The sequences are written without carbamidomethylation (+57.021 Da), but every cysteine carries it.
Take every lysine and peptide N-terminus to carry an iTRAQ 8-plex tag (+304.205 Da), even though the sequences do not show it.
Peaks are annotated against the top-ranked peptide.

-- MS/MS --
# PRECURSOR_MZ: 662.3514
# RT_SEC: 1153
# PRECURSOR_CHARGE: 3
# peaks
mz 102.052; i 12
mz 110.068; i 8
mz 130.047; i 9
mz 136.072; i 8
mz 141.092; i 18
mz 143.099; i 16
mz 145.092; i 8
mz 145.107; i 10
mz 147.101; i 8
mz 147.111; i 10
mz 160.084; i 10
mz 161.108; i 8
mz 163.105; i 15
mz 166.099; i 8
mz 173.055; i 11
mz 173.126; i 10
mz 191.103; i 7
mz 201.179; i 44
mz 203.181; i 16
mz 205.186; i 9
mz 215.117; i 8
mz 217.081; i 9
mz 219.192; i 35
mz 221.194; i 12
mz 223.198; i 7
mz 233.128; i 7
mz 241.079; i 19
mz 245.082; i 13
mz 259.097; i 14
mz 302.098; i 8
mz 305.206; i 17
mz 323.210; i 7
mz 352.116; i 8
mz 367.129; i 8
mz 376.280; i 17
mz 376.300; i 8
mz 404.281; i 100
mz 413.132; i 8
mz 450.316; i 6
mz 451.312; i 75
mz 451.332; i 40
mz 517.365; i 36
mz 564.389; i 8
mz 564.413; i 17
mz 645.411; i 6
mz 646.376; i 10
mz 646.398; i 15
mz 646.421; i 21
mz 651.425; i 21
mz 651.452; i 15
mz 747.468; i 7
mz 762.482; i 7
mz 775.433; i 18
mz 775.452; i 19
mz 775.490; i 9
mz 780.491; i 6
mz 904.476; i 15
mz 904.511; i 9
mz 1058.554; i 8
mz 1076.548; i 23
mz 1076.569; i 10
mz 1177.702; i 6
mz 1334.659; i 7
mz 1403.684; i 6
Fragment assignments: 451.31 -> y1, 564.41 -> y2, 651.43 -> y3, 780.49 -> y4, 404.28 -> b1, 517.37 -> b2, 646.40 -> b3, 775.45 -> b4, 904.48 -> b5, 1076.55 -> b7, 762.48 -> y4-H2O, 376.28 -> a1, 302.10 -> int(EGD)
Likeliest peptide: VLEEEGDEESLK
Assignment confidence: almost certain, 99%
Mods: only the fixed ones; Formula: C71[13C]14H141N19[15N]2O32; Precursor error: -7.0 ppm; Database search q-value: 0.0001; Order not shown by the fragments: G6-D7

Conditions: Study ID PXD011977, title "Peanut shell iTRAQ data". In terms of species, the sample is from Arachis hypogaea. Experimental condition: run type: fraction series; material: shell; extract: high-pH reversed-phase peptide fraction; itraq channels: mixed treatment conditions. Protease for the digest: trypsin. Spectra from TripleTOF 5600.